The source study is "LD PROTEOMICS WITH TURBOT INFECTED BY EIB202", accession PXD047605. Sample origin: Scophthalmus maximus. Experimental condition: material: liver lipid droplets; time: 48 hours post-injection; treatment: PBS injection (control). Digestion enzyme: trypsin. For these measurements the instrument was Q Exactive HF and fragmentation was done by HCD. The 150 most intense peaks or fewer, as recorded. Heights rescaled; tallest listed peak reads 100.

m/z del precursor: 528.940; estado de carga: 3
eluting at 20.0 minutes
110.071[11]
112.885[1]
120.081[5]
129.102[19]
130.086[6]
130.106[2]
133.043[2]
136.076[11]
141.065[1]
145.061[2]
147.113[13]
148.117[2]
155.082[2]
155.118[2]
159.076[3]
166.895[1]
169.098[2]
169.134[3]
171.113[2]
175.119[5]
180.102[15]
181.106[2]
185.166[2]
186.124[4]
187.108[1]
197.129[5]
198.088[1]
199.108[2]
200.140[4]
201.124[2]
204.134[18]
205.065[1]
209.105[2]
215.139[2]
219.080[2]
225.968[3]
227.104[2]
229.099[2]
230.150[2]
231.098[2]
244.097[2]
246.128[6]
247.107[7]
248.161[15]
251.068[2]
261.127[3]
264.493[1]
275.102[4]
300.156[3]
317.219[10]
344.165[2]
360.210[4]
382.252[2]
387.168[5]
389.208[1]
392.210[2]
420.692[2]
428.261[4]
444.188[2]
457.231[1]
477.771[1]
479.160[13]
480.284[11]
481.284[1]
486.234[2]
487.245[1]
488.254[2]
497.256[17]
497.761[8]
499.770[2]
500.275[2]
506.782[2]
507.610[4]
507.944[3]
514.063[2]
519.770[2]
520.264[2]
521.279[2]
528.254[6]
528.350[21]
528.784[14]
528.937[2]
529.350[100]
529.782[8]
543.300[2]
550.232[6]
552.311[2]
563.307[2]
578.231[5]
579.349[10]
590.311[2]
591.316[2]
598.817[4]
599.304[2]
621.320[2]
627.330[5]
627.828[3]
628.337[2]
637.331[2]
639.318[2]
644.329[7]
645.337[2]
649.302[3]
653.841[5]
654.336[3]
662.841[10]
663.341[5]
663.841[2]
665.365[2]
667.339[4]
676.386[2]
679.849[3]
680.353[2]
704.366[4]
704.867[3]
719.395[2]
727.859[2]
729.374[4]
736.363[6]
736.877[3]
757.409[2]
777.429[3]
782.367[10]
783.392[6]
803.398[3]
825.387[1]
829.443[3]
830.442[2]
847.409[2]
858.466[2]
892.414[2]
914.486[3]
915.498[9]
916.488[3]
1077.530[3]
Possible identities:
#1 IM[+15.9949]AGPNAHTLSLDTK (confidence 99%)
Intensity explained: 23%
Cleavages seen: 11 of 14
Fragment matches:
147.113: y1
248.161: y2
563.307: y5
676.386: y6
777.429: y7
914.486: y8
598.817: y11 2+
627.330: y12 2+
662.841: y13 2+
736.363: y14 2+
261.127: b2
486.234: b5
129.102: y1-H2O
130.086: y1-NH3
230.150: y2-H2O
590.311: y11-NH3 2+
653.841: y13-H2O 2+
704.366: y14-CH4SO 2+
727.859: y14-NH3 2+
197.129: b2-CH4SO
892.414: b9-NH3
507.610: parent-CH4SO 3+
528.937: parent 3+
110.071: imm(H)
130.106: y1-H2O iso1
148.117: y1 iso1
507.944: parent-CH4SO 3+ iso1
627.828: y12 2+ iso1
663.341: y13 2+ iso1
663.841: y13 2+ iso2
704.867: y14-CH4SO 2+ iso1